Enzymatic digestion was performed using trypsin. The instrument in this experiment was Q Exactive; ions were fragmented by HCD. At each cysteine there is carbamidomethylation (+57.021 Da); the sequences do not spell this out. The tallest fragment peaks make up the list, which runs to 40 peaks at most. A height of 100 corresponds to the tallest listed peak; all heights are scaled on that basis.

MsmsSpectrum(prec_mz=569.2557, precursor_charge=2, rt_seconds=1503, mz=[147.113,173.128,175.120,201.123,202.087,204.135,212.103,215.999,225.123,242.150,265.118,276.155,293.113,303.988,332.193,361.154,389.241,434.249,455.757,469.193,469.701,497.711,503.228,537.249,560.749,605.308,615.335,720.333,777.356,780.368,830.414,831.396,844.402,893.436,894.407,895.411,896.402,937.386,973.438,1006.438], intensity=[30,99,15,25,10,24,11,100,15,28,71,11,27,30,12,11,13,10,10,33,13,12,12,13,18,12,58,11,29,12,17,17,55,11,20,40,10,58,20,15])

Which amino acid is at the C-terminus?
Lysine, written K.

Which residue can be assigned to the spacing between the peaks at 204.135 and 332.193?
Peak-to-peak difference 128.058; matches glutamine (Q), residue mass 128.059.

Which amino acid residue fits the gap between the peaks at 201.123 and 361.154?
Subtraction gives 160.031, which matches the residue mass of cysteine (C) with carbamidomethylation (160.031).

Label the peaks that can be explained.
- y1, 147.113
- y2, 204.135
- y3, 332.193
- y5, 605.308
- y6, 720.333
- y7, 777.356
- y8, 937.386
- y8++, 469.193
- b2, 201.123
- b3, 361.154
- a2, 173.128

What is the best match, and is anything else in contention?
SICGDCIQGK (confidence 99%)